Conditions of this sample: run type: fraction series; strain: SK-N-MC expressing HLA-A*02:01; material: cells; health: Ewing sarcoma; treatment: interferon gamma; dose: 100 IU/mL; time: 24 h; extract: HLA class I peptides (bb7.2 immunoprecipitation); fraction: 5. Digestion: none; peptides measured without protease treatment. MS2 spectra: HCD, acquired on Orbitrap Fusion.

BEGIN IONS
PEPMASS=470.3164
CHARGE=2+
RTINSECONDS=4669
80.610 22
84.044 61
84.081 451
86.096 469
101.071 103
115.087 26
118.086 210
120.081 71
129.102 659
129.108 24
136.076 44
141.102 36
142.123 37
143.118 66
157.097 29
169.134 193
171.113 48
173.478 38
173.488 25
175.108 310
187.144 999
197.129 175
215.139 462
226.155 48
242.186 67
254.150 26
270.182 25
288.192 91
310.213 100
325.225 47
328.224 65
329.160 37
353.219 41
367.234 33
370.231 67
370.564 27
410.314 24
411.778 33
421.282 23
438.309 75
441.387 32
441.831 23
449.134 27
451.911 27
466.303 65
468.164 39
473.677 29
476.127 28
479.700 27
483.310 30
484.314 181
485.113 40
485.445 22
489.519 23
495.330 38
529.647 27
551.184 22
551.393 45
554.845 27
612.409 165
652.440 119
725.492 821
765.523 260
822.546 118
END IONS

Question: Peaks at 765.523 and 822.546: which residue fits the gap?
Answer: The two peaks differ by 57.023; this matches glycine (G), residue mass 57.021.

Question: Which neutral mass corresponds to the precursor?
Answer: 938.618 Da, where the mass equals 2 times (m/z − 1.00728).

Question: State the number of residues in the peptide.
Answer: The peptide is 9 residues long.

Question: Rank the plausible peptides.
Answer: TLLKPVLGV 99%

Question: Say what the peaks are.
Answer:
a2	187.144
y7	725.492
imm L/I	86.096
b2	215.139
imm K-NH3	84.081
y2	175.108
b7	765.523
y1	118.086
y5	484.314
b2-H2O	197.129
y6	612.409
b6	652.440
b8	822.546
b3-H2O	310.213
y3	288.192
b4-H2O	438.309
internal LK	242.186
internal LG-CO	143.118
b3	328.224
internal KP	226.155
internal LG	171.113
internal KPV	325.225
internal PVLG	367.234
b8 2+	411.778
y2-H2O	157.097
y3-H2O	270.182

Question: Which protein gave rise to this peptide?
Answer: Ubiquitin-like modifier-activating enzyme 7 (UBA7, P41226), residues 650 to 658.